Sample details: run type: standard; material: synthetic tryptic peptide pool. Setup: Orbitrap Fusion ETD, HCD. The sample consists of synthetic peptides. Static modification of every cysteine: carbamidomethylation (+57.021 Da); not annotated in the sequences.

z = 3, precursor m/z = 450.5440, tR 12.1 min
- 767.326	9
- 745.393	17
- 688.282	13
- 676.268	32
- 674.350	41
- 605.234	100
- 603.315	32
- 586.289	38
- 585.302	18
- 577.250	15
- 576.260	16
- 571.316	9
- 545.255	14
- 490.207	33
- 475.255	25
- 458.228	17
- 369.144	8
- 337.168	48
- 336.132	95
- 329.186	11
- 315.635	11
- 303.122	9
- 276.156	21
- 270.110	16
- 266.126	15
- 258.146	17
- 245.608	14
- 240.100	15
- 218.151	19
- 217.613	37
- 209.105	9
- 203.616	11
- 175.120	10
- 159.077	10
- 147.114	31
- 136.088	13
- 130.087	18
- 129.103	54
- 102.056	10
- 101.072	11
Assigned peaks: {"147.11": "y1", "218.15": "y2", "475.26": "y4", "603.32": "y5", "674.35": "y6", "745.39": "y7", "336.13": "b3", "490.21": "b5", "245.61": "b5^2", "605.23": "b6", "303.12": "b6^2", "676.27": "b7", "129.10": "y1-18", "130.09": "y1-17", "329.19": "y3-18", "458.23": "y4-17", "585.30": "y5-18", "586.29": "y5-17", "136.09": "a1", "270.11": "GDP internal", "101.07": "imm(Q)", "102.06": "imm(E)"}
Best match: (+26.02)-HGDPGDAAQQEAK
Assignment confidence: fairly confident
Theoretical neutral mass: 1348.6008 Da
Error: +7.0 ppm
Share of listed intensity explained: 69%
Cleavages seen: 8 of 12
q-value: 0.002
Measured neutral mass: 1348.610 Da
Order not fixed by the main ion series: H1-D3, P4-G5, Q10-E11